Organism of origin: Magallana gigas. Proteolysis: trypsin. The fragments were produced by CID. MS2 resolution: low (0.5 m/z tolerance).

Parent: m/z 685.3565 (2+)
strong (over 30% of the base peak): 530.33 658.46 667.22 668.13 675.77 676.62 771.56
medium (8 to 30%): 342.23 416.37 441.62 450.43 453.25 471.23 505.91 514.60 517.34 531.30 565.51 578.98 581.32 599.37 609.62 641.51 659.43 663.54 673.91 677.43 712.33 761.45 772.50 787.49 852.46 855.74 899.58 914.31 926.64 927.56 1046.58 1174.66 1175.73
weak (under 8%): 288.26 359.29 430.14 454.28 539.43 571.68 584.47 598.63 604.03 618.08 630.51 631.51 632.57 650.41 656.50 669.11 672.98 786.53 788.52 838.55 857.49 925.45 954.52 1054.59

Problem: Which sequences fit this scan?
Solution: [Gln->pyro-Glu]-QETEQLKNQIR
ID confidence: firm, 99%

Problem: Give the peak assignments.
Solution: 288.26 [y2], 342.23 [b3], 416.37 [y3], 450.43 [y7++], 453.25 [b4-H2O], 471.23 [b4], 530.33 [y4], 531.30 [y4 M+1], 565.51 [y9++], 581.32 [b5-H2O], 599.37 [b5], 658.46 [y5], 659.43 [y5 M+1], 676.62 [p-H2O++], 712.33 [b6], 771.56 [y6], 772.50 [y6 M+1], 899.58 [y7], 954.52 [b8], 1054.59 [a9]

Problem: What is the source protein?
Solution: Guanine nucleotide-binding protein subunit beta (CGI_10019080, K1PWZ3), residues 10 to 20.

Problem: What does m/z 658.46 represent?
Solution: The peak at m/z 658.46 is the ion y5, which here means the last 5 residues (KNQIR), charge 1+.